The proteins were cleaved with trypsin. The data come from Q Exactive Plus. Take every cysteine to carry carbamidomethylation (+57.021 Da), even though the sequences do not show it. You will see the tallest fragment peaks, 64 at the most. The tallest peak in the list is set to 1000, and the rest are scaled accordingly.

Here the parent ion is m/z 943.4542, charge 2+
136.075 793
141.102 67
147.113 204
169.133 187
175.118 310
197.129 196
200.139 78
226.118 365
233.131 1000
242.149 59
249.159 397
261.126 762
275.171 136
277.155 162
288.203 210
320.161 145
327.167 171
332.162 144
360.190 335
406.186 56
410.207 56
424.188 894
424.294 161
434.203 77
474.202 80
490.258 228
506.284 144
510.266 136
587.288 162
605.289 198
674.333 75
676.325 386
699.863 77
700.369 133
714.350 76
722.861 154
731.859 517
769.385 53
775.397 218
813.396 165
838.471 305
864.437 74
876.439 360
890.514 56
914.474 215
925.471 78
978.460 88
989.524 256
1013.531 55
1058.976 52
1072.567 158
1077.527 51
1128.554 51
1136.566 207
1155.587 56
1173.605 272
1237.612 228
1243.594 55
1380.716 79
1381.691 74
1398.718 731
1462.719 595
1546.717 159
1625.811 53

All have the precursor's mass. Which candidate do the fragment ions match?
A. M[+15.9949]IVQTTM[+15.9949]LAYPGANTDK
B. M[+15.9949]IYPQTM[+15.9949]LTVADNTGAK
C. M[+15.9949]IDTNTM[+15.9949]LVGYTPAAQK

Option B.

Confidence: 0.99
Identified fragments: {"136.075": "imm(Y)", "147.113": "y1", "197.129": "b2-64", "200.139": "y2-18", "226.118": "PQ internal", "233.131": "a2", "249.159": "IY-28 internal", "261.126": "b2", "275.171": "y3", "277.155": "IY internal", "327.167": "PQT internal", "360.190": "b3-64", "406.186": "b3-18", "424.188": "b3", "474.202": "PQTM[+15.9949] internal", "490.258": "y5", "587.288": "PQTM[+15.9949]L internal", "605.289": "y6", "674.333": "y13-18^2", "676.325": "y7", "699.863": "y14-64^2", "722.861": "y14-18^2", "731.859": "y14^2", "775.397": "y8", "813.396": "y15^2", "876.439": "y9", "989.524": "y10", "1072.567": "y11-64", "1136.566": "y11", "1173.605": "y12-64", "1237.612": "y12", "1398.718": "y14-64", "1462.719": "y14"}